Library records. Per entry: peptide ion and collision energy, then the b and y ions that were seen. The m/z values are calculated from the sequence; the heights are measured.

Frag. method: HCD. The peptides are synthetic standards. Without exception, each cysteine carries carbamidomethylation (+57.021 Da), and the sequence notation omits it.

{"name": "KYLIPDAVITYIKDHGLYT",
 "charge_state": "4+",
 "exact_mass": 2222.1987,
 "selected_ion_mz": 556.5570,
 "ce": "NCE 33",
 "m_z": [120.066,283.129,292.166,365.710,405.250,518.334,555.285,569.298,590.293,605.809,662.351,705.320,711.885,730.413,747.404,801.451,804.917,833.415,853.443,900.519,946.499,1013.603,1109.563,1210.610],
 "relInt": [22,38,7,4,42,100,8,9,8,31,42,7,6,39,9,43,8,22,8,15,16,5,14,15],
 "assignment": ["y1","y2","b2","b6^2+","b3","b4","y9^2+","y15^3+","y5","y10^2+","y11^2+","y6","y12^2+","b6","y13^2+","b7","y14^2+","y7","y15^2+","b8","y8","b9","y9","y10"]}

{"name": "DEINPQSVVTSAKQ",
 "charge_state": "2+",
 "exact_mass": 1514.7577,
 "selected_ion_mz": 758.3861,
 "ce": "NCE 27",
 "m_z": [147.076,245.077,275.171,346.208,358.161,433.241,472.204,522.788,534.288,569.257,579.809,633.357,636.351,697.315,732.425,784.347,819.457,883.416,947.516,982.484,1044.568,1158.611,1271.695],
 "relInt": [9,69,13,7,31,13,19,55,28,2,20,21,4,2,7,2,16,4,5,4,100,26,2],
 "assignment": ["y1","b2","y2","y3","b3","y4","b4","y10^2+","y5","b5","y11^2+","y6","y12^2+","b6","y7","b7","y8","b8","y9","b9","y10","y11","y12"]}

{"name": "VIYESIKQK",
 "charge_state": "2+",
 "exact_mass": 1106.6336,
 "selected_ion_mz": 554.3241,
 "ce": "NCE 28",
 "m_z": [147.113,213.160,275.171,376.223,403.266,448.248,504.790,516.350,603.382,732.425,895.488,961.535,1008.572],
 "relInt": [6,29,3,4,6,31,17,4,18,20,100,1,5],
 "assignment": ["y1","b2","y2","b3","y3","y7^2+","y8^2+","y4","y5","y6","y7","b8","y8"]}

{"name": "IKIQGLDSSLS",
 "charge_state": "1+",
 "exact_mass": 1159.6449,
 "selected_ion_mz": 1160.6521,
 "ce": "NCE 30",
 "m_z": [242.186,355.270,483.329,508.225,540.350,653.434,678.330,768.461,806.389,855.493,919.473,942.525,1047.568,1055.609],
 "relInt": [42,28,40,4,46,52,12,100,38,32,24,69,29,81],
 "assignment": ["b2","b3","b4","y5","b5","b6","y7","b7","y8","b8","y9","b9","y10","b10"]}

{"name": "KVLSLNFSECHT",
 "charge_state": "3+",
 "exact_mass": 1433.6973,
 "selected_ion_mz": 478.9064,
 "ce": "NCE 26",
 "m_z": [120.066,228.171,257.124,273.602,317.118,328.211,341.255,390.653,401.745,417.155,428.287,445.261,447.674,541.371,546.198,633.230,655.414,780.298,802.482,894.341],
 "relInt": [2,4,18,3,11,6,18,19,4,32,25,3,3,41,65,100,70,35,13,7],
 "assignment": ["y1","b2","y2","y4^2+","y5^2+","b6^2+","b3","y6^2+","b7^2+","y3","b4","b8^2+","y7^2+","b5","y4","y5","b6","y6","b7","y7"]}

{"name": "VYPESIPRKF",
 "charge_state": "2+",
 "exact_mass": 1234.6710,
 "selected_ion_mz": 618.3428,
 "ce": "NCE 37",
 "m_z": [166.086,263.139,294.181,438.751,450.282,487.277,547.335,568.809,660.419,747.451,876.494,973.547],
 "relInt": [3,6,4,2,2,34,57,2,10,100,60,89],
 "assignment": ["y1","b2","y2","y7^2+","y3","y8^2+","y4","y9^2+","y5","y6","y7","y8"]}

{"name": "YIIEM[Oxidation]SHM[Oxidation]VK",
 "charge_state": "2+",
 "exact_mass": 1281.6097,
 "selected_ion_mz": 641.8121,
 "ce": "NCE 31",
 "m_z": [147.113,246.181,277.155,382.675,390.239,393.217,447.196,503.738,519.281,530.276,560.280,617.308,764.343,890.408,893.386,1006.470,1037.443,1119.554,1136.511],
 "relInt": [12,7,100,6,10,15,11,74,6,8,16,24,25,2,55,83,5,2,3],
 "assignment": ["y1","y2","b2","y6^2+","b3","y3","y7^2+","y8^2+","b4","y4","y9^2+","y5","y6","b7","y7","y8","b8","y9","b9"]}

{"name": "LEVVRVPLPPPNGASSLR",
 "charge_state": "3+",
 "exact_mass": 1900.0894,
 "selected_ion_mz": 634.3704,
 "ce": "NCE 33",
 "m_z": [175.119,243.134,288.203,348.724,397.250,401.214,449.741,462.267,498.267,502.319,533.304,550.845,590.326,597.372,696.440,704.369,780.454,793.493,801.421,829.989,894.510,898.474,906.577,995.527,1003.630],
 "relInt": [16,11,2,7,7,14,70,2,53,7,2,2,12,7,11,13,7,7,61,14,5,55,100,14,3],
 "assignment": ["y1","b2","y2","b6^2+","b7^2+","y8^2+","y9^2+","y4","y10^2+","b9^2+","y5","b10^2+","y6","b5","b6","y7","y15^2+","b7","y8","y16^2+","y17^2+","y9","b8","y10","b9"]}

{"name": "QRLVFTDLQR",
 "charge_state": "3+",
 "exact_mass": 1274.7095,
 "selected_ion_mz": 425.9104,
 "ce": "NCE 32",
 "m_z": [143.087,175.119,199.629,208.634,249.163,285.167,303.178,316.672,390.206,398.251,416.262,497.319,531.289,574.333,632.336,644.388,745.436,779.405,860.462],
 "relInt": [1,31,4,2,3,29,32,2,1,47,83,100,74,2,61,31,1,16,9],
 "assignment": ["b2^2+","y1","b3^2+","y3^2+","b4^2+","b2","y2","y5^2+","y6^2+","b3","y3","b4","y4","y9^2+","y5","b5","b6","y6","b7"]}